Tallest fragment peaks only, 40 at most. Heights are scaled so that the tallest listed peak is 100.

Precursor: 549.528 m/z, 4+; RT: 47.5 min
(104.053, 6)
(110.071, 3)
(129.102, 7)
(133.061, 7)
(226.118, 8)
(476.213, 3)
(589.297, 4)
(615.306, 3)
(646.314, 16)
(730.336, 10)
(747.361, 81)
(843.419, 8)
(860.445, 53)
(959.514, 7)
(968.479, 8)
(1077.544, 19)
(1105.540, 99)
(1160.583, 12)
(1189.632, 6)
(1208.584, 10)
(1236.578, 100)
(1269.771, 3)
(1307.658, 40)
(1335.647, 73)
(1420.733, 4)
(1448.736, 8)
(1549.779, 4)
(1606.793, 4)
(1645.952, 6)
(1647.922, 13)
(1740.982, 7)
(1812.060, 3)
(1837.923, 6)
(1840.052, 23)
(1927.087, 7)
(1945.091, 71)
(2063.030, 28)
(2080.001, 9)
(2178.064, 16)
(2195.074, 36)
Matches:
- PQSYLIHEHMVITDRIEN - 99%
Chemical formula: C96H151N27O30S
Theoretical neutral mass: 2194.0841 Da
Share of listed intensity explained: 77%
From protein: Integral membrane protein 2B (ITM2B, Q3T0P7)
Organism: Bos taurus
Neutral mass: 2194.083 Da
Stretches of unproven order: P1-Q2, S3-Y4, I6-E8, D14-E17
Identified fragments:
m/z 133.061: y1 +N
m/z 646.314: y5
m/z 747.361: y6 +T
m/z 860.445: y7 +I
m/z 959.514: y8 +V
m/z 1606.793: y13
m/z 226.118: b2 +PQ
m/z 476.213: b4 +SY
m/z 589.297: b5 +L
m/z 968.479: b8 +IHE
m/z 1105.540: b9 +H
m/z 1236.578: b10 +M
m/z 1335.647: b11 +V
m/z 1448.736: b12 +I
m/z 1549.779: b13 +T
m/z 2063.030: b17
m/z 730.336: y6-NH3
m/z 843.419: y7-NH3
m/z 1077.544: a9
m/z 1208.584: a10
m/z 1307.658: a11
m/z 1420.733: a12
m/z 2195.074: parent
m/z 104.053: immonium M
m/z 110.071: immonium H

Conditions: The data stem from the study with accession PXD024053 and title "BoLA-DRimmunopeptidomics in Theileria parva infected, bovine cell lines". Biological source: Bos taurus. Protease: none.